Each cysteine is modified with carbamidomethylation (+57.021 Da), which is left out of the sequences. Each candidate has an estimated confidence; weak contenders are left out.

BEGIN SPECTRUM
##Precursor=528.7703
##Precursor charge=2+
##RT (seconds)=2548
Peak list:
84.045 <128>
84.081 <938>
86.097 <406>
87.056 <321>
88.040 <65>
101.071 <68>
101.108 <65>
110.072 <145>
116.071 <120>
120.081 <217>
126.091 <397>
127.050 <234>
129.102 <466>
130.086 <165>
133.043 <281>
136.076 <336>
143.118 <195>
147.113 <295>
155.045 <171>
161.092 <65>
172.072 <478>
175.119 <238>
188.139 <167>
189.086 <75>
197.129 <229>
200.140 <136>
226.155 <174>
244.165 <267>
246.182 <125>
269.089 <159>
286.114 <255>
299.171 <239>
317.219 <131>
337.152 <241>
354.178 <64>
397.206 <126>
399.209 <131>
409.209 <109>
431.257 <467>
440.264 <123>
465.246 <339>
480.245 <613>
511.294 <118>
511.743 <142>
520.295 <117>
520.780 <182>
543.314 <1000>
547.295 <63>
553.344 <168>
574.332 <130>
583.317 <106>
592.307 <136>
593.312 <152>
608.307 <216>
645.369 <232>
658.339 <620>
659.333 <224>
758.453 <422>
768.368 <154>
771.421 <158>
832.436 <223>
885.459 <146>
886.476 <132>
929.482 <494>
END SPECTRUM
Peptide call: GNNIDPEAVK 99%
PTMs: none | Chemical formula: C44H73N13O17 | Calculated mass: 1055.5247 Da | Precursor error: +1.2 ppm | Share of listed intensity explained: 41% | Bond coverage: 7 of 9 | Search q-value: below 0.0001 | Taxon: Mus musculus
Assignments:
m/z 84.05: imm(E-H2O)
m/z 84.08: imm(K-NH3)
m/z 86.10: imm(L/I)
m/z 87.06: imm(N)
m/z 88.04: imm(D)
m/z 101.11: imm(K)
m/z 129.10: y1-H2O
m/z 130.09: y1-NH3
m/z 147.11: y1
m/z 155.05: b2-NH3
m/z 172.07: b2
m/z 246.18: y2
m/z 269.09: b3-NH3
m/z 286.11: b3
m/z 317.22: y3
m/z 397.21: internal PEAV
m/z 543.31: y5
m/z 658.34: y6
m/z 771.42: y7
m/z 885.46: y8

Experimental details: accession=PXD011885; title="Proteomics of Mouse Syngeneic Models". Source species: Mus musculus. Conditions of this sample: strain: EMT6; tumor type: breast cancer; extract: membrane-enriched fraction. Protein digestion was performed with trypsin. Fragment spectra were generated by HCD and measured on Q Exactive.